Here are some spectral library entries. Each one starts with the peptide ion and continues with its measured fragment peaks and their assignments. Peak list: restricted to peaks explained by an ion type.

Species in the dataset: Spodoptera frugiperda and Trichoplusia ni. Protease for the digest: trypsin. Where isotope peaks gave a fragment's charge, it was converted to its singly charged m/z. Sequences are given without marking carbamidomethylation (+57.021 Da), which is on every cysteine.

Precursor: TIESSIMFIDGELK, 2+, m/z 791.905
120.081  69% [imm F]
129.102  14% [y1-H2O]
130.087  8% [y1-NH3]
147.113  20% [y1]
187.144  100% [a2]
215.139  30% [b2]
260.197  10% [y2]
344.182  5% [b3]
402.214  8% [y7-H2O^2]
446.261  16% [y4]
561.288  10% [y5]
674.373  8% [y6]
821.440  14% [y7]
952.483  16% [y8]
1239.627  7% [y11]
1368.672  8% [y12]
Confidence: 0.99

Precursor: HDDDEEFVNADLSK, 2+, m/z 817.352
110.072  100% [imm H]
120.081  12% [imm F]
129.103  25% [y1-H2O]
130.087  14% [y1-NH3]
147.113  23% [y1]
158.092  3% [int NA-CO]
186.088  13% [int NA]
201.123  5% [int LS]
214.119  4% [int VN]
216.134  11% [y2-H2O]
225.100  2% [a2]
229.120  3% [int DL]
234.145  39% [y2]
235.083  4% [b2-H2O]
253.093  46% [b2]
301.115  9% [int NAD]
347.229  19% [y3]
350.110  7% [b3-H2O]
368.120  8% [b3]
374.120  3% [int DEE]
400.183  3% [int VNAD]
414.200  2% [int NADL]
462.257  11% [y4]
483.147  16% [b4]
489.146  2% [int DDEE]
533.293  10% [y5]
584.195  3% [a5]
586.727  3% [b10^2]
594.176  2% [b5-H2O]
612.190  10% [b5]
630.310  2% [y6-NH3]
647.336  15% [y6]
713.240  4% [a6]
723.222  5% [b6-H2O]
741.233  27% [b6]
746.406  6% [y7]
860.303  7% [a7]
870.291  6% [b7-H2O]
888.301  37% [b7]
893.475  5% [y8]
959.374  5% [a8]
969.355  4% [b8-H2O]
987.369  23% [b8]
1022.522  4% [y9]
1101.406  6% [b9]
1270.451  2% [b11-NH3]
1287.474  17% [b11]
1381.609  7% [y12]
1496.637  7% [y13]
Confidence: 0.99